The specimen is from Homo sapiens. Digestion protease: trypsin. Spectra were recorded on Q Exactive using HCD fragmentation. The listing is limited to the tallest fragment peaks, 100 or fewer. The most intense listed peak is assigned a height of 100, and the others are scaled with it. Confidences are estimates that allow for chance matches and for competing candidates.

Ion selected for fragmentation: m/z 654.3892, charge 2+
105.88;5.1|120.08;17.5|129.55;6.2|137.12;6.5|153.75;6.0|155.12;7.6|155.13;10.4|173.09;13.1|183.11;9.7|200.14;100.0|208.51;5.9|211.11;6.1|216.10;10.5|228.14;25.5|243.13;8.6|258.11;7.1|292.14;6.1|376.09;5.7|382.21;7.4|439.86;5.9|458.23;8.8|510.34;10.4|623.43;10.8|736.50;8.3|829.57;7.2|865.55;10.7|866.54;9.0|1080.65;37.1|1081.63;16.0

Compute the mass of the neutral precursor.
1306.764 Da, found by subtracting 1.00728 from the m/z and multiplying the difference by 2.

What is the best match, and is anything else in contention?
NLSQEIIELLK(+8) (firm)

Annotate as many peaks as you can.
- 137.12: y1-H2O
- 155.13: y1
- 200.14: a2
- 211.11: b2-NH3
- 216.10: int SQ
- 228.14: b2
- 243.13: int EI
- 258.11: int QE
- 458.23: int LSQE
- 510.34: y4
- 623.43: y5
- 736.50: y6
- 865.55: y7
- 1080.65: y9